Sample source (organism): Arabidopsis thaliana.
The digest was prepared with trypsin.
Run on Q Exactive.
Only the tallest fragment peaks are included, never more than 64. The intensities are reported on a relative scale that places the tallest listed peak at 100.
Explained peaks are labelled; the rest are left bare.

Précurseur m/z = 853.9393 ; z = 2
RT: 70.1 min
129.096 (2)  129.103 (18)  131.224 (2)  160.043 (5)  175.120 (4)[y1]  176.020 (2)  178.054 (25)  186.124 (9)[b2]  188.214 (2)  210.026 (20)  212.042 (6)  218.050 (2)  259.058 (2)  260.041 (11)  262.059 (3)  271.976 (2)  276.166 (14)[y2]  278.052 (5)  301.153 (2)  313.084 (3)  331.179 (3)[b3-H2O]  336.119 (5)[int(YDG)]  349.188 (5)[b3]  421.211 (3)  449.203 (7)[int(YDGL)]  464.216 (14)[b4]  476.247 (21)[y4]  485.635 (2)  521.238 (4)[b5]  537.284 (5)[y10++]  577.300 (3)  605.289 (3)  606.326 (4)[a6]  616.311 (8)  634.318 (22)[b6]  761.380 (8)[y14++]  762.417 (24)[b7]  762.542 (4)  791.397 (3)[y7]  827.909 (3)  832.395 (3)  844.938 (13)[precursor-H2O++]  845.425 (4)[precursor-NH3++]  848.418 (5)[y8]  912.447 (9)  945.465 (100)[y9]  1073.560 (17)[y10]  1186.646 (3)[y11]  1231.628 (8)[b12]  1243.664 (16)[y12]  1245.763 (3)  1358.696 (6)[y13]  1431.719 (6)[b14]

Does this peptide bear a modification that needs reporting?
No, there is none to report.

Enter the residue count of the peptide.
It contains 16 residues.

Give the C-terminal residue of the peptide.
Arginine, i.e. R.

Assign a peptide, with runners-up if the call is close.
1. GKYDGLKPGSLDAETR (99%)

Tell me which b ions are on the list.
b2, b3, b4, b5, b6, b7, b12 and b14.

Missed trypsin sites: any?
1 skipped, after K2.